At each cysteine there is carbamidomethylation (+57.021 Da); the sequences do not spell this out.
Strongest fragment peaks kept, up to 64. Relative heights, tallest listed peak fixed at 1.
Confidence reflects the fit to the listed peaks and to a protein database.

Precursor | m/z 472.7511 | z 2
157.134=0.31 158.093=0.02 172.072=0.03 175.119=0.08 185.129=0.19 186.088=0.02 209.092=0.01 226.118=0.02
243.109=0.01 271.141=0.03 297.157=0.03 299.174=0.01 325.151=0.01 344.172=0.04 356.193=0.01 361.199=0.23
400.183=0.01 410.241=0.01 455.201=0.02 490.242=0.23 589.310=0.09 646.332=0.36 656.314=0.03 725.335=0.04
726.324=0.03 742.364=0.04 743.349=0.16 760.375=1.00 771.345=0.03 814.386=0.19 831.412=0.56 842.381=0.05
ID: LANGVEWR
Assignment confidence: almost certain, 99%
Theoretical neutral mass: 943.4876 Da
Backbone bonds with an ion: 7 of 7
Matched peaks: a2 (157.134); y1-NH3 (158.093); internal NG (172.072); y1 (175.119); b2 (185.129); internal AN (186.088); internal ANG (243.109); internal NGV (271.141); b3 (299.174); y2-NH3 (344.172); b4 (356.193); y2 (361.199); internal NGVE (400.183); y3 (490.242); y4 (589.310); y5 (646.332); y6-H2O (742.364); y6-NH3 (743.349); y6 (760.375); y7-NH3 (814.386); y7 (831.412)

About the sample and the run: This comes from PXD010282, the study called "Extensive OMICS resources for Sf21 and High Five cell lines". Species listed for the study: Spodoptera frugiperda and Trichoplusia ni. Conditions of this sample: strain: High Five; material: cells; extract: tryptic peptides, high pH reversed-phase prefractionated; method: MaxQuant Andromeda peak list, HCD FTMS. Proteins were subjected to digestion with trypsin. Processing: isotope clusters collapsed and converted to charge 1; other peaks left as measured.